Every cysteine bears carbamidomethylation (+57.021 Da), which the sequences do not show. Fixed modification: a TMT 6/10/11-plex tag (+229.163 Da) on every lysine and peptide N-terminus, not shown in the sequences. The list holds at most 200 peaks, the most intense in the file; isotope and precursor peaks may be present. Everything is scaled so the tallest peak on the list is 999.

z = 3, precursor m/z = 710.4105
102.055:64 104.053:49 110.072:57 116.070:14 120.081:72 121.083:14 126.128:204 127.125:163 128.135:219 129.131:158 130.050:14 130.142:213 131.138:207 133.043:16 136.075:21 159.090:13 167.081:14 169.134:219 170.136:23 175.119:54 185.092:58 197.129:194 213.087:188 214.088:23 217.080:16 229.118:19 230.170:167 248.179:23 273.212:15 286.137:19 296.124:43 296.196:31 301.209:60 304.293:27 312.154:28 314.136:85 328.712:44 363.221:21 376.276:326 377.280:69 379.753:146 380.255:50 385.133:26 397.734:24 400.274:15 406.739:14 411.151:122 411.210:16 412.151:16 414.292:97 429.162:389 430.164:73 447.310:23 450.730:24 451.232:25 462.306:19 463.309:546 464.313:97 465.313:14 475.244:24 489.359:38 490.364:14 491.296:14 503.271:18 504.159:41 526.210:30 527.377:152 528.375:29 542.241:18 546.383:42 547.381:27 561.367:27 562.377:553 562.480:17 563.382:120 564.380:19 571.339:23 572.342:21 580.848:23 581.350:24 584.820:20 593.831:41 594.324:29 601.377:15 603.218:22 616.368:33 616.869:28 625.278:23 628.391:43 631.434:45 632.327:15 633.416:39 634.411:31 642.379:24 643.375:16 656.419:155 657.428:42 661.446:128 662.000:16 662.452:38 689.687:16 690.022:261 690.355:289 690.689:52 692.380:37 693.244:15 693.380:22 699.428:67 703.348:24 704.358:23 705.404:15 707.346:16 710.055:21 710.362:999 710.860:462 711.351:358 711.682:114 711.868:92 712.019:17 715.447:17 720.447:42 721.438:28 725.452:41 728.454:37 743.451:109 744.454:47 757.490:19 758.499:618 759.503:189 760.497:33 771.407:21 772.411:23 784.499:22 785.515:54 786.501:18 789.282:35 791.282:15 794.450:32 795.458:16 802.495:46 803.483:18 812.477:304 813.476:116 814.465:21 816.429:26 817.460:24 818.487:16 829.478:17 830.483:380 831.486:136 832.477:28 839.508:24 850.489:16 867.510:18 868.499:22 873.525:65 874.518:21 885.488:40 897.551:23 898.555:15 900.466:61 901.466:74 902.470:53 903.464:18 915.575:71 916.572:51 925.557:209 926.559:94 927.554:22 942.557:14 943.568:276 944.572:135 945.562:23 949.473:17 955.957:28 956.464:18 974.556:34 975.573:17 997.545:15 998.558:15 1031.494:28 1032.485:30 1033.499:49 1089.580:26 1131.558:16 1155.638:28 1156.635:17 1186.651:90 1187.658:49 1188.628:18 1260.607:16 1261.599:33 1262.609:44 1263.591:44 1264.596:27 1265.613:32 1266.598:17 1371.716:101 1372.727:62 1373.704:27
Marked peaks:
376.28: y1
463.31: y2
562.38: y3
661.45: y4
758.50: y5
379.75: y5^2+
873.53: y6
1186.65: y9
593.83: y9^2+
301.21: b1
414.29: b2
527.38: b3
656.42: b4
743.45: b5
830.48: b6
943.57: b7
1155.64: b9
1371.72: b11
584.82: y9-H2O^2+
812.48: b6-H2O
925.56: b7-H2O
273.21: a1
915.58: a7
169.13: int(PV-CO)
185.09: int(PD-CO)
197.13: int(PV)
213.09: int(PD)
217.08: int(ES)
296.12: int(PDT-H2O)
296.20: int(PVV)
312.15: int(DPV)
314.14: int(PDT)
429.16: int(PDTD)
102.06: imm(E)
230.17: cleaved tag
126.13: reporter
127.13: reporter
128.14: reporter
129.13: reporter
130.14: reporter
131.14: reporter
170.14: int(PV-CO) iso1
214.09: int(PD) iso1
377.28: y1 iso1
380.26: y5^2+ iso1
430.16: int(PDTD) iso1
464.31: y2 iso1
465.31: y2 iso2
528.38: b3 iso1
563.38: y3 iso1
564.38: y3 iso2
662.45: y4 iso1
744.45: b5 iso1
759.50: y5 iso1
813.48: b6-H2O iso1
831.49: b6 iso1
916.57: a7 iso1
926.56: b7-H2O iso1
927.55: b7-H2O iso2
944.57: b7 iso1
1156.64: b9 iso1
1187.66: y9 iso1
1372.73: b11 iso1
Putative peptide: ALLESSLPDTDPVVSK - confident
Elemental formula: C89[13C]8H163N19[15N]2O31 | Error: +3.0 ppm | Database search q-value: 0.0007 | Neutral mass: 2128.210 Da | Peptide ends: one end was not made by the enzyme

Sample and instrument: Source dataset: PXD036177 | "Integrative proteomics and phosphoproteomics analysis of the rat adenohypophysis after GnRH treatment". Origin (species): Rattus norvegicus. Recorded for this sample: material: adenohypophysis; multiplexed conditions: negative control and GnRH (gonadorelin) treated. enzyme=trypsin. Fragmentation was carried out by HCD, with Q Exactive HF as the instrument.